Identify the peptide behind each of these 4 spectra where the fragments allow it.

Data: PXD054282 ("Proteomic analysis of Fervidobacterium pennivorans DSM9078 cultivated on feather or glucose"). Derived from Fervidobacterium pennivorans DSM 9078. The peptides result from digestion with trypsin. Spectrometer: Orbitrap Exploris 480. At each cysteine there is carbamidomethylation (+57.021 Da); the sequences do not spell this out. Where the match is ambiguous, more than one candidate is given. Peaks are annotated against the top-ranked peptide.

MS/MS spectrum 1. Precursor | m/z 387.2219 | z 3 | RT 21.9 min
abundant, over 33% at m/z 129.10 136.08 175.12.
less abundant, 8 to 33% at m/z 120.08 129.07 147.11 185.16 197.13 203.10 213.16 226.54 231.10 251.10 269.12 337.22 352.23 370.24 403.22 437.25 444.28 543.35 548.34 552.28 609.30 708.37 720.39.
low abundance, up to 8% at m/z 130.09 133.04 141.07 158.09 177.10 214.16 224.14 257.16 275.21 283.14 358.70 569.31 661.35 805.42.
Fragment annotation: {"147.11": "y1 +K", "275.21": "y2 +K", "548.34": "y5 +SSV", "708.37": "y6 +C", "805.42": "y7 +P", "403.22": "y7++", "129.10": "y1-H2O", "130.09": "y1-NH3", "444.28": "y4-NH3", "224.14": "b2-H2O", "337.22": "b3-H2O", "214.16": "a2", "133.04": "immonium C(cam)"}
Interpretation: QIIPCSSVKK
Confidence: 99%
Lower-ranked matches: n/a
Calculated monoisotopic mass: 1158.6431 Da; Precursor error: +0.7 ppm; Matched intensity: 25%; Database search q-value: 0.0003; Protein match: Probable GTP-binding protein EngB (engB, H9UA13); Precursor neutral mass: 1158.644 Da

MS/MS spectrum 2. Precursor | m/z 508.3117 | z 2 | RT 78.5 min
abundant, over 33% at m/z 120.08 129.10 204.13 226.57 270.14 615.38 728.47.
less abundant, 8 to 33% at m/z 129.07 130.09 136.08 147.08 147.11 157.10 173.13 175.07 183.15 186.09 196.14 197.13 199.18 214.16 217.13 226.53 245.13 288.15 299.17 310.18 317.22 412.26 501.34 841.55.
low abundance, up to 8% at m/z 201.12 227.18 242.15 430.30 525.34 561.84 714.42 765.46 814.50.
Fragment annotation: {"147.11": "y1 +K", "204.13": "y2 +G", "317.22": "y3 +I", "430.30": "y4 +I", "501.34": "y5 +A", "615.38": "y6 +N", "728.47": "y7 +L", "841.55": "y8 +L", "175.07": "b2 +SS", "288.15": "b3 +L", "129.10": "y1-H2O", "130.09": "y1-NH3", "270.14": "b3-H2O", "147.08": "a2", "299.17": "internal LNA", "412.26": "internal LLNA"}
Interpretation: SSLLNAIIGK
Confidence: 75%
Lower-ranked matches: SSLLNALIGK (prob. 25%)
The sequence fits with Ile and with Leu.
Precursor neutral mass: 1014.609 Da

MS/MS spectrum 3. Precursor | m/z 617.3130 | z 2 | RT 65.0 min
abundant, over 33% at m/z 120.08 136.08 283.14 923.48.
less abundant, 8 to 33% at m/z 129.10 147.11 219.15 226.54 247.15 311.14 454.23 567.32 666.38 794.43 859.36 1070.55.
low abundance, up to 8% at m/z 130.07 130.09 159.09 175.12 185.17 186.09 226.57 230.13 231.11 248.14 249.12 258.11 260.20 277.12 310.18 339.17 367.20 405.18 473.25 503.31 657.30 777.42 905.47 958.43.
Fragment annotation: {"147.11": "y1 +K", "310.18": "y2 +Y", "367.20": "y3 +G", "454.23": "y4 +S", "567.32": "y5 +L", "666.38": "y6 +V", "794.43": "y7 +Q", "923.48": "y8 +E", "1070.55": "y9 +F", "311.14": "b2 +YF", "129.10": "y1-H2O", "130.09": "y1-NH3", "777.42": "y7-NH3", "905.47": "y8-H2O", "283.14": "a2", "249.12": "internal FE-CO", "277.12": "internal FE", "405.18": "internal FEQ", "120.08": "immonium F", "136.08": "immonium Y"}
Interpretation: YFEQVLSGYK
Confidence: 99%
Lower-ranked matches: n/a
Calculated monoisotopic mass: 1232.6077 Da; Precursor error: +3.0 ppm; Matched intensity: 75%; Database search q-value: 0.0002; Protein match: Probable GTP-binding protein EngB (engB, H9UA13); Precursor neutral mass: 1232.611 Da

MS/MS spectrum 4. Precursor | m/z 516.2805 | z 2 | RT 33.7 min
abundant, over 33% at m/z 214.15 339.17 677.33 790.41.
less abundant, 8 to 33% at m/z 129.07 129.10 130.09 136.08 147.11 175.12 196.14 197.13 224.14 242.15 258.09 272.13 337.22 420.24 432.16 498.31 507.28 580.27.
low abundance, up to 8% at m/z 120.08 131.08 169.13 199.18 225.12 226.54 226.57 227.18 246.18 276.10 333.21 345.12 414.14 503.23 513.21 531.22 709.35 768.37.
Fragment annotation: {"147.11": "y1 +K", "246.18": "y2 +V", "333.21": "y3 +S", "420.24": "y4 +S", "580.27": "y5 +C", "677.33": "y6 +P", "339.17": "y6++", "790.41": "y7 +I", "242.15": "b2 +QI", "129.10": "y1-H2O", "130.09": "y1-NH3", "224.14": "b2-H2O", "225.12": "b2-NH3", "337.22": "b3-H2O", "768.37": "b7-H2O", "214.15": "a2", "507.28": "precursor-H2O++", "199.18": "internal II-CO", "227.18": "internal II", "258.09": "internal PC", "345.12": "internal PCS", "432.16": "internal PCSS", "531.22": "internal PCSSV"}
Interpretation: QIIPCSSVK
Confidence: 99%
Lower-ranked matches: n/a
Calculated monoisotopic mass: 1030.5481 Da; Precursor error: -1.6 ppm; Matched intensity: 72%; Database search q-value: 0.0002; Protein match: Probable GTP-binding protein EngB (engB, H9UA13); Precursor neutral mass: 1030.546 Da